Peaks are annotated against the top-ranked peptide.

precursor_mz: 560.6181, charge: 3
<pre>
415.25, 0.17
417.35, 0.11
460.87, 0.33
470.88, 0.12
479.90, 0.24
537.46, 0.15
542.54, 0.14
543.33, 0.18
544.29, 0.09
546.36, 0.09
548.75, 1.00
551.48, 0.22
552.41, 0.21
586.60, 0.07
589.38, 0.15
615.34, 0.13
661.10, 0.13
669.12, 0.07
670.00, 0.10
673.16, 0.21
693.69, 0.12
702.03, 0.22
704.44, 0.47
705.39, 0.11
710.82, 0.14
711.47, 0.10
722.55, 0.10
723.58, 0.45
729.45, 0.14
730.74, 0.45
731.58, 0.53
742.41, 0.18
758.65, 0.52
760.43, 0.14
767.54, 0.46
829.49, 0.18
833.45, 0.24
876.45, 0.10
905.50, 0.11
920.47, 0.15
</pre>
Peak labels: {"589.38": "y5", "704.44": "y6 +D", "833.45": "y7 +E", "417.35": "y7(2+)", "920.47": "y8 +S", "460.87": "y8(2+)", "673.16": "y12(2+)", "723.58": "y13(2+) +T", "760.43": "b7", "710.82": "b13(2+)", "767.54": "b14(2+) +I", "742.41": "b7-H2O", "479.90": "b9-H2O(2+)", "537.46": "b10-H2O(2+)", "702.03": "b13-H2O(2+)", "758.65": "b14-H2O(2+)", "415.25": "b4-H2O or b8-H2O(2+)", "546.36": "b5 or b10(2+)", "705.39": "y6 iso1"}
Putative IDs:
* AYTPIDVSEDSEIIK [99%]
Mods: none
Chemical formula: C74H118N16O28
Intensity explained: 51%
Cleavages seen: 8 of 14
From protein: Peptidase T, M20B family (CD630_35210, Q181C0)
Observed mass: 1678.832 Da
Stretches of unproven order: A1-Y2, P4-V7, S11-I13

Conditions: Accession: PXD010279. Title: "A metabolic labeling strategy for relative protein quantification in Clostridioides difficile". The sample comes from Clostridioides difficile 630. Cytosolic protein from sonicated cells, 14N sample mixed 1:1 with 15N heavy standard, SDS-PAGE with 10 gel slices, in-gel trypsin digestion, iRT peptides; nanoLC C18 80 min gradient, LTQ Orbitrap Velos Pro, top-20 DDA. Sample details: strain: 630Δerm; material: cells; extract: cytosolic protein fraction; medium: brain heart infusion (BHI) complex medium; time: late exponential phase; internal standard: 15N-labelled cells grown on 15N-CDCM. Digest: trypsin. Data were collected with CID fragmentation on LTQ Orbitrap Velos. The fragment scans are low resolution (about ±0.5 m/z).